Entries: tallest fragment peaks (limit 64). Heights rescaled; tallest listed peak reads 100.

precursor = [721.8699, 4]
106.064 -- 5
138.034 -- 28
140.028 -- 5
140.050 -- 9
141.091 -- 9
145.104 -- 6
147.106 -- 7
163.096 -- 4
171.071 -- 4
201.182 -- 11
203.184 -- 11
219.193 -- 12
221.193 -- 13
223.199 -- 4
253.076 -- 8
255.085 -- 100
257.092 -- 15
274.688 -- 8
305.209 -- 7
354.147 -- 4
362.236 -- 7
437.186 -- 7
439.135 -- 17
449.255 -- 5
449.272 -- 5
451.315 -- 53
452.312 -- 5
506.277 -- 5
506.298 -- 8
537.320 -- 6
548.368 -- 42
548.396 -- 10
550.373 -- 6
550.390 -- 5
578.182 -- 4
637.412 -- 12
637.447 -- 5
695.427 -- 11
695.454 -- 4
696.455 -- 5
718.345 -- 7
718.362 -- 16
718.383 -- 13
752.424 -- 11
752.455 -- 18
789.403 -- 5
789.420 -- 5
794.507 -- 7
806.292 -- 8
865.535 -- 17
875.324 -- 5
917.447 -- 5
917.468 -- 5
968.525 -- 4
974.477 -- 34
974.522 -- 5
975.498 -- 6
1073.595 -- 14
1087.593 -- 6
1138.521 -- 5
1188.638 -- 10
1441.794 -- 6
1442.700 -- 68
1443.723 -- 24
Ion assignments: y1 (451.315) | y2 (548.368) | y2²⁺ (274.688) | y3 (695.427) | y4 (794.507) | b1 (362.236) | b2 (449.272) | b5 (718.362) | b6 (789.403) | b7 (917.468) | b8 (974.477) | y16-H2O²⁺ (975.498) | intact tag (305.209)
Call: (+304.21)-GSGPDAQGISGSDNQQSSLVFPK(+304.21)
Chance of being right: 90%
Elemental formula: C109[13C]14H198N34[15N]2O43
Precursor mass error: -11.0 ppm
Explained intensity: 26%
Backbone bonds with an ion: 10 of 22
Source protein: Uncharacterized protein (Ahy_A09g046565, A0A445BQ62)
Species: Arachis hypogaea
Stretches of unproven order: G3-D5, I9-L19

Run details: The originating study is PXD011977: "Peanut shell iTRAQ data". The sample analysed here came from Arachis hypogaea. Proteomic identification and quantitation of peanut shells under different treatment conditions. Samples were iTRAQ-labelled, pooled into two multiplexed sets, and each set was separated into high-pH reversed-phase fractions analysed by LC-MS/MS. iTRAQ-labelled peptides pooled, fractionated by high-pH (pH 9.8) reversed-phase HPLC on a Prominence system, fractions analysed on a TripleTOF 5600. Cleavage enzyme: trypsin. Measured on TripleTOF 5600.